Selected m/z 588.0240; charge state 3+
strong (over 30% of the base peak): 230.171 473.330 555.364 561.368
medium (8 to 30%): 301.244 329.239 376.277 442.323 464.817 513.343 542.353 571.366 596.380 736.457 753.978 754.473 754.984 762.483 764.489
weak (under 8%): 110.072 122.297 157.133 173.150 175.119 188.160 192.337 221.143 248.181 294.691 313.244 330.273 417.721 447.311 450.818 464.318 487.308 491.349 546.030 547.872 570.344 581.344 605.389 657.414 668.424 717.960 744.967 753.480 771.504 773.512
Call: (tmt)-VLEK(tmt)PPS(ph)PK(tmt) (confidence 99%)
Error: +5.2 ppm
Neutral mass: 1761.050 Da
Order not fixed by the main ion series: P6-S7
Explained peaks: 230.171 tag ion, 555.364 parent-H3PO4(3+), 473.330 y2, 542.353 y3-H3PO4, 464.817 b4(2+), 596.380 b7-H3PO4(2+), 736.457 y5-H3PO4, 571.366 b3, 442.323 b2, 329.239 b1, 376.277 y1, 513.343 b5(2+), 301.244 a1, 668.424 y8-H3PO4(2+), 417.721 y5(2+), 487.308 internal-EK(tmt)

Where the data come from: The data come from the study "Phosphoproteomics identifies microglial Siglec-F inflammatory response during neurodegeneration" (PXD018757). This one is from Mus musculus. Recorded for this sample: method: TMT labelled, phosphopeptide enrichment, LC-MS/MS. The proteins had been digested by trypsin. The peptide ions were fragmented by HCD.